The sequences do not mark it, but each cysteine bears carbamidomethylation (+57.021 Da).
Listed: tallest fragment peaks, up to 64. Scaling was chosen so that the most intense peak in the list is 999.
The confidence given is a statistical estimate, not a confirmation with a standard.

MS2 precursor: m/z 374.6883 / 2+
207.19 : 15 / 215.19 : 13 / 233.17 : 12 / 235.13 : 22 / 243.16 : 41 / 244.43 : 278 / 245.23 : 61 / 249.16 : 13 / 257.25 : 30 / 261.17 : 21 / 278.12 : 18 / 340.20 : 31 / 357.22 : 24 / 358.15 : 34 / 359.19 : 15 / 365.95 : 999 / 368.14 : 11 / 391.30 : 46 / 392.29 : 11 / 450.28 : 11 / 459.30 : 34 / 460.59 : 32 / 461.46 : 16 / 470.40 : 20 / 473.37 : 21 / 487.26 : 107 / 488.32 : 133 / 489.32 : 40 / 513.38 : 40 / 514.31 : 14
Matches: {"GADLMNK": 0.60}
Precursor neutral mass: 747.362 Da
Labelled peaks:
243.16,y2-H2O
261.17,y2
357.22,b4
365.95,parent-H2O^2
470.40,b5-H2O
487.26,y4-H2O
488.32,b5
489.32,b5 iso1

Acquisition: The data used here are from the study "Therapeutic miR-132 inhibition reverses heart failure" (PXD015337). Derived from Rattus norvegicus. The enzyme used for digestion was trypsin. Instrument of acquisition: Orbitrap Fusion Lumos. The fragment scans are low resolution (about ±0.5 m/z).